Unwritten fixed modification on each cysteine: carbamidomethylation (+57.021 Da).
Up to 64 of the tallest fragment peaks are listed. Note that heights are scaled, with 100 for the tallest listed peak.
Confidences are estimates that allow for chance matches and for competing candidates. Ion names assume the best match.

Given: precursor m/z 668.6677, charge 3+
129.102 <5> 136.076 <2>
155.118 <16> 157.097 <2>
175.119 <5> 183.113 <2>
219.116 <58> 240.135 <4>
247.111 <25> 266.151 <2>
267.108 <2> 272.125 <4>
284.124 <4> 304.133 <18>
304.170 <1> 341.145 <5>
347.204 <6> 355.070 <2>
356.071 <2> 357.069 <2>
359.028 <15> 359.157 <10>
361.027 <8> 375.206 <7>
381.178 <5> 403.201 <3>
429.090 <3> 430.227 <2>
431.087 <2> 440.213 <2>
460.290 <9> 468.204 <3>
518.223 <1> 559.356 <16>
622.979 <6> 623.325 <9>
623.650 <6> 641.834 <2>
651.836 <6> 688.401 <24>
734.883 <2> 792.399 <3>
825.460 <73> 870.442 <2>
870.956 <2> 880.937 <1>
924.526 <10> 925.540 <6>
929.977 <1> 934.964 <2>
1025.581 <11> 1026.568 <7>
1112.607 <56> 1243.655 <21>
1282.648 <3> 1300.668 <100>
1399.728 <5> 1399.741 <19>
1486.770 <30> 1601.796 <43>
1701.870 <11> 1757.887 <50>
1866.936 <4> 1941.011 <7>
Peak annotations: 175.119 is y1, 347.204 is y3, 460.290 is y4, 559.356 is y5, 688.401 is y6, 825.460 is y7, 924.526 is y8, 1025.581 is y9, 1112.607 is y10, 1243.655 is y11, 1300.668 is y12, 1399.741 is y13, 1486.770 is y14, 1601.796 is y15, 1757.887 is y17, 247.111 is b2, 304.133 is b3, 403.201 is b4, 518.223 is b5, 1282.648 is y12-H2O, 641.834 is y12-H2O++, 734.883 is y14-H2O++, 792.399 is y15-H2O++, 870.442 is y17-H2O++, 183.113 is b2-CH4SO, 240.135 is b3-CH4SO, 219.116 is a2, 375.206 is a4, 129.102 is VG-CO internal, 157.097 is VG internal, 267.108 is HE internal, 272.125 is GVD internal, 359.157 is GVDS internal
Peptide: M[+15.9949]VGVDSVGMSTVHEVITAR, probability 0.99
Chemical formula: C83H142N24O29S2
Calculated monoisotopic mass: 2002.9816 Da
Error: -0.2 ppm
Intensity explained: 81%
Cleavages seen: 16 of 18
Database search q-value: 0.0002
Protein: Purine nucleoside phosphorylase (LOC113496055, A0A7E5VS26)
Organism: Trichoplusia ni
Precursor neutral mass: 2002.981 Da
Stretches of unproven order: M1-V2, T17-A18

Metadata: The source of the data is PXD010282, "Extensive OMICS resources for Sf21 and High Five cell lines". Organisms in this study: Spodoptera frugiperda and Trichoplusia ni. Sample conditions: strain: High Five; material: cells; extract: tryptic peptides, high pH reversed-phase prefractionated; method: MaxQuant Andromeda peak list, HCD FTMS. enzyme=trypsin. Fragments with a clear isotope pattern were recalculated as singly charged ions.